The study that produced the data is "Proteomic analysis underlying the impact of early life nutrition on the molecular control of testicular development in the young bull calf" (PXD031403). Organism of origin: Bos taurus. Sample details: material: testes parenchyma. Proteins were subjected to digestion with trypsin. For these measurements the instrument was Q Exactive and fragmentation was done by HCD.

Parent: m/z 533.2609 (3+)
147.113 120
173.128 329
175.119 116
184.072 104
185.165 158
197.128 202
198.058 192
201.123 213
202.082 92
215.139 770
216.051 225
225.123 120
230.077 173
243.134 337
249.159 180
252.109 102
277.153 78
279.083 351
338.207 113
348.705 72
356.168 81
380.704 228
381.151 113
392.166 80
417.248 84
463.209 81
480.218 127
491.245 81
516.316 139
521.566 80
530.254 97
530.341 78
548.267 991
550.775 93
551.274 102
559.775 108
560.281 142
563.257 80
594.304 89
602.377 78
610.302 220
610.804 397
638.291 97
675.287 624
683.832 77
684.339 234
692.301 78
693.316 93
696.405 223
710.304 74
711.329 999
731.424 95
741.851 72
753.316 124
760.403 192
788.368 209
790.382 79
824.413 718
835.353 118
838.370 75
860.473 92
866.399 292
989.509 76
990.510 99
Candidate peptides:
1. NHEVTEQPM[Oxidation]VLER [90%]
Mass error: +2.7 ppm | Intensity explained: 17% | Bonds covered: 8 of 12 | Source protein: Sulfatase N-terminal domain-containing protein (LOC516494, A0ABI0NMJ8) | Location: 261-273 | Observed mass: 1596.761 Da | Residues whose order the peaks leave open: N1-H2, T5-E6, P8-M9, L11-E12
Fragment assignments: y1 at 175.119, y3 at 417.248, y4 at 516.316, y6 at 760.403, y6 2+ at 380.704, y9 2+ at 559.775, b2 at 252.109, b3 at 381.151, b4 at 480.218, b6 at 710.304, b7 at 838.370, y6-CH4SO at 696.405, y6-CH4SO 2+ at 348.705, y9-H2O 2+ at 550.775, y9-NH3 2+ at 551.274, b5-H2O at 563.257, b6-H2O at 692.301, y9 2+ isotope at 560.281